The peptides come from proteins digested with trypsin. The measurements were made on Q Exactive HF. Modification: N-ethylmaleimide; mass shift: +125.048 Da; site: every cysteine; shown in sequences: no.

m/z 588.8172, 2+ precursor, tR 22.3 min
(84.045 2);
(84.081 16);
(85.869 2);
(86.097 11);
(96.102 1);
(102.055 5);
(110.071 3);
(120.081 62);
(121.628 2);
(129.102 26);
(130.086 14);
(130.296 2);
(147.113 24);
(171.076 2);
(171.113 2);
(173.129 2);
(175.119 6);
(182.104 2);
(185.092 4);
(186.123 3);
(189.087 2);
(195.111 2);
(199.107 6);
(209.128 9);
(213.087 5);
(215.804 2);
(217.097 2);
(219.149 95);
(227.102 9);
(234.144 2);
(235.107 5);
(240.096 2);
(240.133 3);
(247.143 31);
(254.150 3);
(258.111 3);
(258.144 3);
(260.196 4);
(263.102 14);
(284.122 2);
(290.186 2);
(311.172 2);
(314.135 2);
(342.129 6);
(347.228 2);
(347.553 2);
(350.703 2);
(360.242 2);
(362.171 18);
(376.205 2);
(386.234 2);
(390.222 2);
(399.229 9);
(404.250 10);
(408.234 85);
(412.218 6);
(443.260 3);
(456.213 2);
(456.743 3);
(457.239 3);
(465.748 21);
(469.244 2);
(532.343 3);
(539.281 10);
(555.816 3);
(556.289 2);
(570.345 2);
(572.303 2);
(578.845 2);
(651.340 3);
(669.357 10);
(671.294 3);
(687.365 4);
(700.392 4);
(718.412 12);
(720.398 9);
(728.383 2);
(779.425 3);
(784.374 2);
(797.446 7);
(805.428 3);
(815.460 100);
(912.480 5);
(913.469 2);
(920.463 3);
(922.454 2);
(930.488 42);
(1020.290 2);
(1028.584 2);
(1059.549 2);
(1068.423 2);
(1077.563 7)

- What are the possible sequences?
  VFDPEGKGSLK
ID confidence: high

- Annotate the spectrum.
  815.46 (y(8)), 219.15 (a(2)), 408.23 (y(8)++), 120.08 (imm(F)), 930.49 (y(9)), 247.14 (b(2)), 129.10 (y(1)-H2O), 147.11 (y(1)), 465.75 (y(9)++), 362.17 (b(3)), 84.08 (imm(K-NH3)), 130.09 (y(1)-NH3), 263.10 (internal FD), 718.41 (y(7)), 86.10 (imm(L/I)), 404.25 (y(4)), 539.28 (y(10)++), 399.23 (y(8)-H2O++), 227.10 (internal PE), 1077.56 (y(10)), 797.45 (y(8)-H2O), 199.11 (internal PE-CO), 412.22 (internal PEGK), 342.13 (internal DPE), 235.11 (internal FD-CO), 213.09 (internal DP), 102.06 (imm(E)), 912.48 (y(9)-H2O), 260.20 (y(2)), 185.09 (internal DP-CO), 700.39 (y(7)-H2O), 186.12 (internal GK), 456.74 (y(9)-H2O++), 258.14 (internal GSL), 532.34 (y(5)), 240.13 (internal GSL-H2O), 350.70 (y(7)-H2O++), 284.12 (internal PEG), 347.23 (y(3)), 913.47 (y(9)-NH3), 84.05 (imm(E-H2O)), 1059.55 (y(10)-H2O)

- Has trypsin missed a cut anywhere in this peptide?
  Missed after K7; count 1.

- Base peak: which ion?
  At m/z 815.460: y(8), corresponding to the last 8 residues (PEGKGSLK), charge 1+.

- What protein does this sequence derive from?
  Myosin regulatory light chain 2, ventricular/cardiac muscle isoform (Myl2, P08733), residues 105 to 115 (not unique: other genes encoding it, 1).